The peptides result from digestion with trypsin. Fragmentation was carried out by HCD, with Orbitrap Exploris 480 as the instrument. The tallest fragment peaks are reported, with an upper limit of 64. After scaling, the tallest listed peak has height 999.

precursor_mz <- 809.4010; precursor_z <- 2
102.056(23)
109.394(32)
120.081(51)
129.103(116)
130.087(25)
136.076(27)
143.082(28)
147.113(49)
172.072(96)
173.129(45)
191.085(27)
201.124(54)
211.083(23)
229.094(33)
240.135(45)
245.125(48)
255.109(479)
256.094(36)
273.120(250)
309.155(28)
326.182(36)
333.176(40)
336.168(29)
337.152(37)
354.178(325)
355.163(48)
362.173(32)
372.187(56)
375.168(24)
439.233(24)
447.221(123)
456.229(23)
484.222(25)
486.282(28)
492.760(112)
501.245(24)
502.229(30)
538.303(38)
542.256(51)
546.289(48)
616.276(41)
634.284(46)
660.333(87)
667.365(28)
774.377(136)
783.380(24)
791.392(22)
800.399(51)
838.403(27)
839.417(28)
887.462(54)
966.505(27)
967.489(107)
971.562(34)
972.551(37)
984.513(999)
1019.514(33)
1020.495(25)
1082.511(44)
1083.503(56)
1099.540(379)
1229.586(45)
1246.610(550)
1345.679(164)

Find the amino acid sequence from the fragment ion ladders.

The precursor is at m/z 809.4010, its charge is 2+, and its neutral mass is 1616.787 Da.

y ions: C-terminus first, starting mass water plus a proton (19.018):
y1 147.113: +128.095 = K
y 333.176: +186.063 = tentatively W, or A + D, or E + G, order unknown
y 447.221: +114.045 = N
y 546.289: +99.068 = V
y 660.333: +114.044 = N
y 774.377: +114.044 = N
y 887.462: +113.085 = L/I
y 984.513: +97.051 = P
y 1099.540: +115.027 = D
y 1246.610: +147.070 = F
y 1345.679: +99.069 = V
MH+ - last y ion: 272.12 = an unresolved gap

b series, reading in from the N-terminus, initial value a proton (1.007):
b2 172.072: +171.065 = tentatively G + N, order unknown
b3 273.120: +101.048 = T
b4 372.187: +99.067 = V
b6 634.284: +262.097 = tentatively D + F, or M + M, order unknown

From these steps alone: <gap 171.065>TVFDPLNNVN<gap 186.063>K. Leu and Ile weigh the same, so both are written L.

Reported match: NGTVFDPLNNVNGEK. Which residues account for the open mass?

- NG: calculated 171.064, observed 171.065
- GE: calculated 186.064, observed 186.063
Its calculated mass is 1616.779 Da, and the precursor gives 1616.787.

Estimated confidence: 0.99
Marked peaks: y9 (984.513) | y11 (1246.610) | b3-18 (255.109) | y10 (1099.540) | b4-18 (354.178) | b3 (273.120) | y12 (1345.679) | y7 (774.377) | y4 (447.221) | y1-18 (129.103) | y9(2+) (492.760) | y9-17 (967.489) | b2 (172.072) | y6 (660.333) | b4 (372.187) | y8 (887.462) | int. TV (201.124) | imm F (120.081) | prec-18(2+) (800.399) | y1 (147.113) | a3 (245.125) | b4-17 (355.163) | y5 (546.289) | b6 (634.284) | int. TV-28 (173.129) | y11-17 (1229.586) | y10-17 (1082.511) | b6-18 (616.276) | y3 (333.176) | int. PLNNV (538.303) | b3-17 (256.094) | int. NN (229.094) | int. VFD (362.173) | b5-17 (502.229) | y9-18 (966.505) | y1-17 (130.087) | b5-18 (501.245) | int. PLNN (439.233) | imm E (102.056)